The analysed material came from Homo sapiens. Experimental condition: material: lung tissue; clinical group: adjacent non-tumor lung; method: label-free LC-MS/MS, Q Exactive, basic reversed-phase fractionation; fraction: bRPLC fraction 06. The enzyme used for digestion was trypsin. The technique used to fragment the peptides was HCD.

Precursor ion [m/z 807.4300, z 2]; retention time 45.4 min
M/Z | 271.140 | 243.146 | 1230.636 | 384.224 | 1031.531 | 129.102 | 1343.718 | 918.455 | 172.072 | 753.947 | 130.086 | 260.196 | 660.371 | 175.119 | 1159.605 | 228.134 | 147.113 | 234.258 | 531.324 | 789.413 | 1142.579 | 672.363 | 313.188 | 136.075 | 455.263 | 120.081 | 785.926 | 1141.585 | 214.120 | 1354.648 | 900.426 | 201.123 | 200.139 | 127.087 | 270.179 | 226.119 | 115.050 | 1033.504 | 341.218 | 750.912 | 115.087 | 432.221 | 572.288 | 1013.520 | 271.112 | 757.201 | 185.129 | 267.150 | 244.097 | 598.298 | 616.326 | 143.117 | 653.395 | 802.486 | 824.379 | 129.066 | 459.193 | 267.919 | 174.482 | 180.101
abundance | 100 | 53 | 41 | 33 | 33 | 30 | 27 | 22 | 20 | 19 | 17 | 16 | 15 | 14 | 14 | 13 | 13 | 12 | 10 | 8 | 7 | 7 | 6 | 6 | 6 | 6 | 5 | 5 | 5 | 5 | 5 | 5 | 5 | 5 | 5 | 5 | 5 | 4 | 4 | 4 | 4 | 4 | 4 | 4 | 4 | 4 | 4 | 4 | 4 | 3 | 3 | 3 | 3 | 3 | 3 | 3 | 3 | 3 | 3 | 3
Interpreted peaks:
147.11	y_1
260.20	y_2
531.32	y_4
660.37	y_5
789.41	y_6
918.46	y_7
1031.53	y_8
1159.61	y_9
1230.64	y_10
1343.72	y_11
672.36	y_11^2
115.05	b_1
172.07	b_2
271.14	b_3
384.22	b_4
455.26	b_5
1354.65	b_12
129.10	y_1-H2O
130.09	y_1-NH3
1013.52	y_8-H2O
1141.59	y_9-H2O
1142.58	y_9-NH3
243.15	a_3
185.13	LA internal
270.18	GVL internal
313.19	LAQ internal
341.22	GVLA internal
Proposed peptides:
1. [Carbamyl]-AGVLAQLEEERDLK (prob. 99%)
Molecular formula: C68H116N20O25 | Cleavages seen: 12 of 13 | Source protein: Myosin-14 (MYH14, Q7Z406) | Location: 789-802 | Precursor neutral mass: 1612.845 Da